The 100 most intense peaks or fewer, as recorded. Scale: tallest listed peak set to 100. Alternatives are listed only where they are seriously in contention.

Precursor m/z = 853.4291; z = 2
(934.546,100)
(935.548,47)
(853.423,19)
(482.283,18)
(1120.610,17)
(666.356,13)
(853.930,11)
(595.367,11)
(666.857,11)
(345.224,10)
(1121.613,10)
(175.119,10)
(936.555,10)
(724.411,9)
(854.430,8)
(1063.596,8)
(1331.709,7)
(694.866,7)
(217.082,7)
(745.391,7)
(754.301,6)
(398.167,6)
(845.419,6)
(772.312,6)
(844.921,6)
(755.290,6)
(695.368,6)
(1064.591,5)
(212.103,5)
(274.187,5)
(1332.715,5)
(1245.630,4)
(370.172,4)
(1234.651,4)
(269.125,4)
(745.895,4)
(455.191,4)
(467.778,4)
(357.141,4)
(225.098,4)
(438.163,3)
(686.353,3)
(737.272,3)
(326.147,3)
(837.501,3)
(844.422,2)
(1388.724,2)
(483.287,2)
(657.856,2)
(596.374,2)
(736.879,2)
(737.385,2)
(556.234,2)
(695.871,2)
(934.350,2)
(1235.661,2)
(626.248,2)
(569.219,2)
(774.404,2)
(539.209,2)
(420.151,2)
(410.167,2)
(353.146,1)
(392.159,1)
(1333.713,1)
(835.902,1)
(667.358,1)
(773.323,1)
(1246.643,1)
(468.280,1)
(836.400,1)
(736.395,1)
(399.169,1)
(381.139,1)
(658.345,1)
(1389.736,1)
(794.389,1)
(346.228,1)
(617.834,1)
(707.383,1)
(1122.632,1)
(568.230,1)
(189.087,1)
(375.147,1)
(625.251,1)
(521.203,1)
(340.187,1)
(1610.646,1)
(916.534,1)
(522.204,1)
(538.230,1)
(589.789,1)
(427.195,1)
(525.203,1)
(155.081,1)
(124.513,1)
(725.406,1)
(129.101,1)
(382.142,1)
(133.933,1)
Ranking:
1) TDTGPNGEPIEIHAVR - very high
Modifications: none
Theoretical neutral mass: 1704.8431 Da
Error: +0.3 ppm
Intensity explained: 90%
Cleavages seen: 14 of 15
Organism: Paracoccus denitrificans
Order not shown by the fragments: T1-D2
Interpreted peaks:
155.081 → internal GP
175.119 → y1
189.087 → a2
212.103 → internal PN
217.082 → b2
269.125 → internal GPN
274.187 → y2
326.147 → internal GPNG
340.187 → internal EPI
345.224 → y3
346.228 → y3 iso1
357.141 → b4-18
370.172 → internal TGPN
375.147 → b4
398.167 → internal PNGE
399.169 → internal PNGE iso1
467.778 → y8(2+)
468.280 → y8(2+) iso1
482.283 → y4
483.287 → y4 iso1
568.230 → b6-18
569.219 → b6-17
595.367 → y5
596.374 → y5 iso1
617.834 → y11(2+)
625.251 → b7-18
626.248 → b7-17
666.356 → y12(2+)
666.857 → y12(2+) iso1
667.358 → y12(2+) iso2
686.353 → y13-17(2+)
694.866 → y13(2+)
695.368 → y13(2+) iso1
695.871 → y13(2+) iso2
707.383 → y6-17
724.411 → y6
736.395 → y14-18(2+)
736.879 → y14-17(2+)
737.385 → y14-17(2+) iso1
745.391 → y14(2+)
745.895 → y14(2+) iso1
754.301 → b8-18
755.290 → b8-17
772.312 → b8
794.389 → y15-17(2+)
837.501 → y7
844.422 → parent-18(2+)
844.921 → parent-17(2+)
845.419 → parent-17(2+) iso1
853.423 → parent(2+)
853.930 → parent(2+) iso1
854.430 → parent(2+) iso2
916.534 → y8-18
934.546 → y8
935.548 → y8 iso1
936.555 → y8 iso2
1063.596 → y9
1064.591 → y9 iso1
1120.610 → y10
1121.613 → y10 iso1
1234.651 → y11
1235.661 → y11 iso1
1331.709 → y12
1332.715 → y12 iso1
1333.713 → y12 iso2
1388.724 → y13
1389.736 → y13 iso1

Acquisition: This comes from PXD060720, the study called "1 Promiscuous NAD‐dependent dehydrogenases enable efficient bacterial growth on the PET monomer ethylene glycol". Organism: Paracoccus denitrificans SD1. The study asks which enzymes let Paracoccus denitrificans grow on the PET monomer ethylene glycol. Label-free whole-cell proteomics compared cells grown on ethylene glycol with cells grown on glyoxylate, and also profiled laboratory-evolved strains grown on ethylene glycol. Experimental condition: material: cells. Protein digestion was performed with trypsin. Recorded with HCD fragmentation (instrument: Orbitrap Exploris 480).